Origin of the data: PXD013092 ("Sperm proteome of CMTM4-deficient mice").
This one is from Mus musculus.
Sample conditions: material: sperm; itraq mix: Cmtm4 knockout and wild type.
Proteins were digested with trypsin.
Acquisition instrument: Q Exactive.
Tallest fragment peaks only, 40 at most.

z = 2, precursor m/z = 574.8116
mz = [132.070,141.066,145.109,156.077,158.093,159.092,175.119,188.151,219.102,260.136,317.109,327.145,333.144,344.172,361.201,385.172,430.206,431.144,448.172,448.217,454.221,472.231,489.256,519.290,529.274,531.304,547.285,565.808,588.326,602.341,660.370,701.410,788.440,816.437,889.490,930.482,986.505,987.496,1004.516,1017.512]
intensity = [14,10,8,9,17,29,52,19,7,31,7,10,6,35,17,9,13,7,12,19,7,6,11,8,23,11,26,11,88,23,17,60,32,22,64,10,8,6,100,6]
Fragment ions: y1 +R at 175.12, y2 +W at 361.20, y3 +Q at 489.26, y4 +L at 602.34, y5 +V at 701.41, y7 +TS at 889.49, b1 +(+144.10)-D at 260.14, b3 +TS at 448.22, b4 +V at 547.29, b5 +L at 660.37, y1-NH3 at 158.09, y2-NH3 at 344.17, y3-NH3 at 472.23, b3-H2O at 430.21, b4-H2O at 529.27, a4 at 519.29, precursor-H2O 2+ at 565.81, imm. W at 159.09, tag ion at 145.11
Possible sequences:
1. (+144.10)-DTSVLQWR (0.99)
Theoretical neutral mass: 1147.6108 Da
Precursor error: -1.8 ppm
Cleavages seen: 6 of 7
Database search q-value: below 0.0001
Species: Mus musculus
Precursor neutral mass: 1147.609 Da